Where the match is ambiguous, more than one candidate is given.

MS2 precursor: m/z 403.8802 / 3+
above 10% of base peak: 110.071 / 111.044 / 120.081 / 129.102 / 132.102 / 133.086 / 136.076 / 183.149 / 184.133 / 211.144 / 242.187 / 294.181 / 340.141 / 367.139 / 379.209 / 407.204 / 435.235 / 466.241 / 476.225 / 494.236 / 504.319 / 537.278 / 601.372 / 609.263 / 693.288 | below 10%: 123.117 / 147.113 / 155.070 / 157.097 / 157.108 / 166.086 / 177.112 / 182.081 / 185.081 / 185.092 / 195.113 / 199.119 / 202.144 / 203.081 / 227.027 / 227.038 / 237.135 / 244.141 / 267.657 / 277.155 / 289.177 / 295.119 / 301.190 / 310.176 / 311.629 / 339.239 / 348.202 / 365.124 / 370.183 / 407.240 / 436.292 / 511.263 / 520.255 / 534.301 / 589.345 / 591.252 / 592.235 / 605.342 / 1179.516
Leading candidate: RSYSDPPLKF
Confidence: near certain, 99%
Modifications: none
Calculated mass: 1208.6190 Da
Precursor mass error: -0.2 ppm
Explained intensity: 40%
Cleavages seen: 7 of 9
Taxon: Homo sapiens
Observed mass: 1208.619 Da
Order taken from the database: R1-S2, P7-L8
Peaks accounted for: 609.26 = b5; 120.08 = immonium F; 294.18 = y2; 136.08 = immonium Y; 476.23 = b4-H2O; 494.24 = b4; 504.32 = y4; 601.37 = y5; 407.20 = b3; 379.21 = a3; 466.24 = a4; 301.19 = y5^2; 339.24 = PLK internal; 166.09 = y1; 436.29 = PPLK internal; 244.14 = b2; 592.24 = b5-NH3; 591.25 = b5-H2O; 277.16 = y2-NH3

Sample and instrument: Sample organism: Homo sapiens. Conditions of this sample: material: lung tumor tissue; clinical group: non-small cell lung carcinoma; extract: MHC class I immunoprecipitation (W6/32), eluted peptides. Digestion protocol: none (no protease). Acquisition instrument: orbitrap.